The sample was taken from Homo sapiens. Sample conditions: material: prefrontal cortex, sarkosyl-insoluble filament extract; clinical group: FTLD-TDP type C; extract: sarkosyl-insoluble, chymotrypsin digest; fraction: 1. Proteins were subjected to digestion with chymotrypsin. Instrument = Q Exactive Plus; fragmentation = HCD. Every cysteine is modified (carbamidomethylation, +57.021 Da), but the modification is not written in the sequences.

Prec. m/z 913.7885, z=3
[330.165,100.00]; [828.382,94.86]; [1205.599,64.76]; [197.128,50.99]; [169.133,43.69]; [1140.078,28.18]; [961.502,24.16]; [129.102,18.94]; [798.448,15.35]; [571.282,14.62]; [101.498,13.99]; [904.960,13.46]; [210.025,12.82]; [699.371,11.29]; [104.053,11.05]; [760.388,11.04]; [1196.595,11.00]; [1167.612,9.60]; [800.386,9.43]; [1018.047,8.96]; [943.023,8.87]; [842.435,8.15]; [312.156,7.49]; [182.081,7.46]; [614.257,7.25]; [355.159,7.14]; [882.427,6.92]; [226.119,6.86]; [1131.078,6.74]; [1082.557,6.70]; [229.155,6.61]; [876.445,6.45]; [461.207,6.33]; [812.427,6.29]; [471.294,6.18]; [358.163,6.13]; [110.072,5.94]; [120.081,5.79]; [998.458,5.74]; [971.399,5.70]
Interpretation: VKKDQLGKNEEGAPQEGILEDMPVD [0.90]
Modified residues: none
Elemental formula: C116H191N31O43S
Calculated monoisotopic mass: 2738.3433 Da
Precursor error: +0.1 ppm
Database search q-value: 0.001
Protein: Alpha-synuclein (SNCA, P37840)
Protein positions: 95-119
Species: Homo sapiens
Measured neutral mass: 2738.344 Da
Termini: one end was not made by the enzyme
Residues whose order the peaks leave open: V1-D4, Q5-A13, P14-E16, P23-D25
Assignments: 104.053 M immonium, 169.133 internal-PV-CO, 197.128 internal-PV, 226.119 internal-PQ, 312.156 y3-H2O, 330.165 y3, 355.159 internal-PQE, 358.163 internal-LED, 461.207 y4, 471.294 b4, 699.371 b13^2, 876.445 b16^2, 904.960 b17^2, 961.502 b18^2, 1018.047 b19^2, 1082.557 b20^2, 1131.078 b21-H2O^2, 1140.078 b21^2, 1196.595 b22-H2O^2, 1205.599 b22^2